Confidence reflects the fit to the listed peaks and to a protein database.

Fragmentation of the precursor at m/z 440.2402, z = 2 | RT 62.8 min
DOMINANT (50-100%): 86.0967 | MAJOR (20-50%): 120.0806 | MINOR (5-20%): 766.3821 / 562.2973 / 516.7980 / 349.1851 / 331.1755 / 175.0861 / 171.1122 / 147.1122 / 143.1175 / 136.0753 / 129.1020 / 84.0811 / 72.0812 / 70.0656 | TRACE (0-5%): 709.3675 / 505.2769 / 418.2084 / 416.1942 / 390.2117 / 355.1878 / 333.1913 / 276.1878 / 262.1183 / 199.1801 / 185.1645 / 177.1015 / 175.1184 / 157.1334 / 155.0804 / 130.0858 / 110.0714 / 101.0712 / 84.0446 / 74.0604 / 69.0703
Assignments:
147.1122,y1 +K
349.1851,y2 +W[+15.9949]
505.2769,y4 +GV
562.2973,y5 +G
709.3675,y6 +F
355.1878,y6^2+
766.3821,y7 +G
171.1122,b2 +LG
129.1020,y1-18
130.0858,y1-17
331.1755,y2-18
143.1175,a2
262.1183,int(GFG)
416.1942,int(GGVW[+15.9949])
72.0812,immonium V
84.0811,immonium K-17
86.0967,immonium L/I
120.0806,immonium F
Suggested sequence: LGFGGVW[+15.9949]K, moderate

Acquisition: Organism of origin: Nasonia vitripennis. Digestion protease: trypsin. Measurements were performed with Q Exactive HF as the instrument.